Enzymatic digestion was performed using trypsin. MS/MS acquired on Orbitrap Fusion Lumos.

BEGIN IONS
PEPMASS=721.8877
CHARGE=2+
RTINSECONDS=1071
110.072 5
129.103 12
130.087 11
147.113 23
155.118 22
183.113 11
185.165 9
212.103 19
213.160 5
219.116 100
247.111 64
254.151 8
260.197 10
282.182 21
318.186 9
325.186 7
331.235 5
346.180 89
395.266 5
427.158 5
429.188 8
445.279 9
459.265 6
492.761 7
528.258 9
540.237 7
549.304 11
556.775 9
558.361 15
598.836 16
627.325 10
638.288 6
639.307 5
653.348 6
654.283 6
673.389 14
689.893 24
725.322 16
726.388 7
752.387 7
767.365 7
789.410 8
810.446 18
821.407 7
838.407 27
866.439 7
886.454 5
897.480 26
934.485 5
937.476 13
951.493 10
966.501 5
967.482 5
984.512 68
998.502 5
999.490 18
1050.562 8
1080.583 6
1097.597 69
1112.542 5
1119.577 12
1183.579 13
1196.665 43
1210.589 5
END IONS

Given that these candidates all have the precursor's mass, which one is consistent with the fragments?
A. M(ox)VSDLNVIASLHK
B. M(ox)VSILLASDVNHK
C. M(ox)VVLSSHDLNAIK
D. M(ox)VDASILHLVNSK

C = M(ox)VVLSSHDLNAIK. The number of matched b and y ions is 4 for A, 5 for B, 21 for C and 4 for D.

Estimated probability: 99%
Ions assigned: 147.113: y1; 260.197: y2; 331.235: y3; 445.279: y4; 558.361: y5; 673.389: y6; 810.446: y7; 897.480: y8; 984.512: y9; 492.761: y9²⁺; 1097.597: y10; 549.304: y10²⁺; 1196.665: y11; 598.836: y11²⁺; 247.111: b2; 346.180: b3; 459.265: b4; 998.502: b9; 1112.542: b10; 556.775: b10²⁺; 1183.579: b11; 129.103: y1-H2O; 130.087: y1-NH3; 966.501: y9-H2O; 967.482: y9-NH3; 183.113: b2-CH4SO; 282.182: b3-CH4SO; 395.266: b4-CH4SO; 1119.577: b11-CH4SO; 219.116: a2; 318.186: a3; 689.893: parent-CH4SO²⁺; 185.165: internal-VL-CO; 213.160: internal-VL; 427.158: internal-SSHD; 110.072: Imm-H